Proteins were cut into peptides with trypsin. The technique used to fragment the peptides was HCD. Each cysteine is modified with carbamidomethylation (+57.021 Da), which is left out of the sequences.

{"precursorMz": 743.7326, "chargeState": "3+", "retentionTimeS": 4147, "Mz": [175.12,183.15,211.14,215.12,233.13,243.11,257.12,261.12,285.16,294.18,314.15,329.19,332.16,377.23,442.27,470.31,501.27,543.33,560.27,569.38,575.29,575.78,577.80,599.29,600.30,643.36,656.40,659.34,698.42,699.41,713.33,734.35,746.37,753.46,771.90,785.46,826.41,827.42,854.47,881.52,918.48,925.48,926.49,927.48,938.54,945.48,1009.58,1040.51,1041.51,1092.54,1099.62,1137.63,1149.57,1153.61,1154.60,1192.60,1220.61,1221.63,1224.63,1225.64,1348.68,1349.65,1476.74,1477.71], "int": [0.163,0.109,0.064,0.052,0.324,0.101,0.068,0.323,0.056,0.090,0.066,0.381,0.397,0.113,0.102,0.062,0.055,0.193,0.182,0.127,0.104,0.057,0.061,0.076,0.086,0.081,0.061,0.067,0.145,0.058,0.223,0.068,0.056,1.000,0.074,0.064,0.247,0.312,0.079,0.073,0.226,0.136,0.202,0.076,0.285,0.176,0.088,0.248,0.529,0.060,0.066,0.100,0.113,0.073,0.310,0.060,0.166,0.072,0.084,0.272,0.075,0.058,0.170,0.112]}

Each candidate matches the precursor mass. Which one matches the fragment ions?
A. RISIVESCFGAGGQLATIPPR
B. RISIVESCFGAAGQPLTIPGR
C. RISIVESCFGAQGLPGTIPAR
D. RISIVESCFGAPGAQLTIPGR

Select B (RISIVESCFGAAGQPLTIPGR). The b and y ions that match come to 12 for A, 22 for B, 14 for C and 17 for D.

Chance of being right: 99%
Annotation:
- y1, 175.12
- y3, 329.19
- y4, 442.27
- y5, 543.33
- y6, 656.40
- y7, 753.46
- y7 2+, 377.23
- y8, 881.52
- y9, 938.54
- y10, 1009.58
- y12, 1137.63
- b4, 470.31
- b5, 569.38
- b6, 698.42
- b7, 785.46
- b8, 945.48
- b9, 1092.54
- b10, 1149.57
- b10 2+, 575.29
- b11, 1220.61
- b13, 1348.68
- b14, 1476.74
- y2-NH3, 215.12
- b8-H2O, 927.48
- int PL-CO, 183.15
- int PL, 211.14
- int AGQ, 257.12